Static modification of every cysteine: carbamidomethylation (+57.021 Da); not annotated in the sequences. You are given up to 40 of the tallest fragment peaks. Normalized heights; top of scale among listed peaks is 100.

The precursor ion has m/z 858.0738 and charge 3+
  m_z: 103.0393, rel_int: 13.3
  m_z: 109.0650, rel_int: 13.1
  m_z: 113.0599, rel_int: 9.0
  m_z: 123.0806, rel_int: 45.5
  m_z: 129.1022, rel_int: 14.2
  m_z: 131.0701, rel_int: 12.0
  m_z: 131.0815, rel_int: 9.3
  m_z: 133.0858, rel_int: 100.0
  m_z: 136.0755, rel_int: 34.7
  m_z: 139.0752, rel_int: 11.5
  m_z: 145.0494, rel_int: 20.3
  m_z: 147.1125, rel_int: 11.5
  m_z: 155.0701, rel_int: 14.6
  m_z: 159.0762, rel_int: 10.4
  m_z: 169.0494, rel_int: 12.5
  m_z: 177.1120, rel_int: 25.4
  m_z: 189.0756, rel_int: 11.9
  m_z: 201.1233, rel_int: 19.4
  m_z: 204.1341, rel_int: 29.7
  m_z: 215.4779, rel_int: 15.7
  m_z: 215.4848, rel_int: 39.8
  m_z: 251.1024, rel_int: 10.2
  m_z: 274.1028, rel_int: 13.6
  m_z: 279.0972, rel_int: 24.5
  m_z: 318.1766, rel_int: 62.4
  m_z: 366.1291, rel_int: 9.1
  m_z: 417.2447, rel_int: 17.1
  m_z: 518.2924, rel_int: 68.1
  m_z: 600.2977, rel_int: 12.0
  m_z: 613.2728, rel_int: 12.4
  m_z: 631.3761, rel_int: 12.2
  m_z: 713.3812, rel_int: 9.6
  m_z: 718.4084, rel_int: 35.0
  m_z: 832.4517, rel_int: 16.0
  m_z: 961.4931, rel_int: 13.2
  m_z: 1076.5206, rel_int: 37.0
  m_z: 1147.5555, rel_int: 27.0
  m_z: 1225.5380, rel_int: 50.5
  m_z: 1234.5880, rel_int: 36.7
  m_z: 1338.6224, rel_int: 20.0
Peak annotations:
| m/z | ion |
|---|---|
| 147.1125 | y1 |
| 204.1341 | y2 |
| 318.1766 | y3 |
| 417.2447 | y4 |
| 518.2924 | y5 |
| 631.3761 | y6 |
| 718.4084 | y7 |
| 832.4517 | y8 |
| 961.4931 | y9 |
| 1076.5206 | y10 |
| 1147.5555 | y11 |
| 1234.5880 | y12 |
| 279.0972 | b2 |
| 366.1291 | b3 |
| 1225.5380 | b11 |
| 613.2728 | b11++ |
| 1338.6224 | b12 |
| 129.1022 | y1-H2O |
| 251.1024 | a2 |
| 131.0815 | int. SA-CO |
| 159.0762 | int. SA |
| 201.1233 | int. IS |
| 274.1028 | int. SAD |
| 136.0755 | imm Y |
Possible identities:
1) YDSM[+15.9949]LGKLDADISADENSITVNGK - very strong, 99%
Modified residues: oxidation on M4 | Formula: C107H174N28O43S | Theoretical neutral mass: 2571.2010 Da | Precursor mass error: -0.6 ppm | Bond coverage: 15 of 23 | Protein match: Glyceraldehyde-3-phosphate dehydrogenase 2 (gap2, P80505) | Species: Synechocystis sp.

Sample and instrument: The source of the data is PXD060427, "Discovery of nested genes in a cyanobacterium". The sample material stems from Synechocystis sp. PCC 6803. Protein digestion was performed with trypsin. Acquired on Q Exactive HF. Fragment m/z values are singly charged equivalents where a charge could be assigned, and as recorded otherwise.